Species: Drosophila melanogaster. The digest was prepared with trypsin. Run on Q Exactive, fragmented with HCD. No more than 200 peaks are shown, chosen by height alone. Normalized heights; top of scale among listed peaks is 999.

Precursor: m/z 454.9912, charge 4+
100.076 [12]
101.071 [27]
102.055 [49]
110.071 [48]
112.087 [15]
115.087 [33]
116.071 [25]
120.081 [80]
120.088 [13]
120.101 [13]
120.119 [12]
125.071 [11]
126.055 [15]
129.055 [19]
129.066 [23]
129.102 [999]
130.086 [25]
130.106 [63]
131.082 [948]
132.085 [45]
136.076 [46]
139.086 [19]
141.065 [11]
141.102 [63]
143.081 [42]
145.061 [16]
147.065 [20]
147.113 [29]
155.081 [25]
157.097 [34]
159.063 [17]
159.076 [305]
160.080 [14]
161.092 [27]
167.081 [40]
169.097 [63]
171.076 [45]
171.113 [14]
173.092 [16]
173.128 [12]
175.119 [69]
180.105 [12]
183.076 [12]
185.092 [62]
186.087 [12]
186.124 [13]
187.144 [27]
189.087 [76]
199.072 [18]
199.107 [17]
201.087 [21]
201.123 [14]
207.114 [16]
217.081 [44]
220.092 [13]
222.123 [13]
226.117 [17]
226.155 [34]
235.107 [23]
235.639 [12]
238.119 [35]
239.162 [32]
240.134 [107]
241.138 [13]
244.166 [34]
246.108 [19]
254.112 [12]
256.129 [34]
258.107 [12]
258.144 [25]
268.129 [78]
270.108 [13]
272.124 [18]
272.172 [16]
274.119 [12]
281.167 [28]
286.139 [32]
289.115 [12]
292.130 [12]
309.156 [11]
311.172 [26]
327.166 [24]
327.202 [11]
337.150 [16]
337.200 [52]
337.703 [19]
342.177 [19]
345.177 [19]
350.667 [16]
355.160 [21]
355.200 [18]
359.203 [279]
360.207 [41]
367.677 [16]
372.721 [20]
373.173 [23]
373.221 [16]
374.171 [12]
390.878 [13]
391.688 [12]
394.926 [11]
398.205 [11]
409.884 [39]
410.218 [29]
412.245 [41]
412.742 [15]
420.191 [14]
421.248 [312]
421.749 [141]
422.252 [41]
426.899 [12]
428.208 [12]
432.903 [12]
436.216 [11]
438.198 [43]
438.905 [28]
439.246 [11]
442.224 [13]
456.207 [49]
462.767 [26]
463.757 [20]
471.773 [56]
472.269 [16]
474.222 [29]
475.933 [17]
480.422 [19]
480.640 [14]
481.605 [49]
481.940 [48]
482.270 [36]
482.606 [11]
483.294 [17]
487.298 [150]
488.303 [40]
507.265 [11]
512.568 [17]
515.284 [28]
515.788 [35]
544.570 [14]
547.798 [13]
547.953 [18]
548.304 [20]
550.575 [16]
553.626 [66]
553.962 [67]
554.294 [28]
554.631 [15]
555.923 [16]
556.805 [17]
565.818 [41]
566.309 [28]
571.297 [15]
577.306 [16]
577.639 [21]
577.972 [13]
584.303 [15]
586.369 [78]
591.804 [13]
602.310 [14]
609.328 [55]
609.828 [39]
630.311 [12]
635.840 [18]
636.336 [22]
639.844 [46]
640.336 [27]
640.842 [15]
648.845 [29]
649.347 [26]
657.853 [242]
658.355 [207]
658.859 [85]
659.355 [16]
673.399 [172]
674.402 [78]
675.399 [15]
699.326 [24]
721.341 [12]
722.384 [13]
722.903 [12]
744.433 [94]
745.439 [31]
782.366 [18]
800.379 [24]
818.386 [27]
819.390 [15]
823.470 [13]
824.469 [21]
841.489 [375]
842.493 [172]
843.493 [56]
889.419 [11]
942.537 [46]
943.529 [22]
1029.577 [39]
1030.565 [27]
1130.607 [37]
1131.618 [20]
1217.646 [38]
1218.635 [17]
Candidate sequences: {"SASEKPSTSTPASVKPSR": 0.99}
Calculated mass: 1815.9327 Da
Precursor error: +1.7 ppm
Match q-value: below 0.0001
Protein match: AFG3 like matrix AAA peptidase subunit 2, isoform A (Afg3l2, Q8T4G5)
Measured neutral mass: 1815.936 Da
Ions assigned: 102.055: immonium E, 112.087: immonium R-NH3, 131.082: a2, 132.085: a2 M+1, 141.065: b2-H2O, 141.102: int PA-CO, 157.097: int PS-CO, 159.076: b2, 160.080: b2 M+1, 161.092: int ST-CO, 167.081: int PS-H2O, 169.097: int PA, 171.076: int ST-H2O, 171.113: int TP-CO, 175.119: y1, 180.105: y3++, 185.092: int PS, 189.087: int ST, 199.072: int SE-H2O, 199.107: int TP, 217.081: int SE, 226.155: int KP, 235.639: y4-NH3++, 238.119: int PAS-H2O, 240.134: int EK-H2O, 241.138: int EK-H2O M+1, 246.108: b3, 256.129: int PAS, 258.144: int EK, 268.129: int PST-H2O, 281.167: y8+++, 286.139: int PST, 327.166: int SEK-H2O, 337.200: y6++, 337.703: y6++ M+1, 342.177: y3-NH3, 345.177: int SEK, 355.200: int EKP, 359.203: y3, 360.207: y3 M+1, 372.721: y7++, 373.173: int PSTS, 373.221: y7++ M+1, 412.245: y8-H2O++, 421.248: y8++, 421.749: y8++ M+1, 422.252: y8++ M+2, 438.905: y13+++, 462.767: y9-H2O++, 471.773: y9++, 474.222: int PSTST, 481.605: y14+++, 481.940: y14+++ M+1, 482.270: y14+++ M+2, 482.606: y14+++ M+3, 483.294: int PASVK, 487.298: y4, 488.303: y4 M+1, 515.284: y10++, 515.788: y10++ M+1, 553.626: y16+++, 553.962: y16+++ M+1, 554.294: y16+++ M+2, 554.631: y16+++ M+3, 556.805: y11-H2O++, 577.306: y17+++, 577.639: y17+++ M+1, 577.972: y17+++ M+2, 586.369: y5, 609.328: y12++, 609.828: y12++ M+1, 648.845: y13-H2O++, 649.347: y13-H2O++ M+1, 657.853: y13++, 658.355: y13++ M+1, 658.859: y13++ M+2, 659.355: y13++ M+3, 673.399: y6, 674.402: y6 M+1, 675.399: y6 M+2, 744.433: y7, 745.439: y7 M+1, 823.470: y8-H2O, 824.469: y8-NH3, 841.489: y8, 842.493: y8 M+1, 843.493: y8 M+2, 942.537: y9, 1029.577: y10, 1130.607: y11, 1131.618: y11 M+1, 1217.646: y12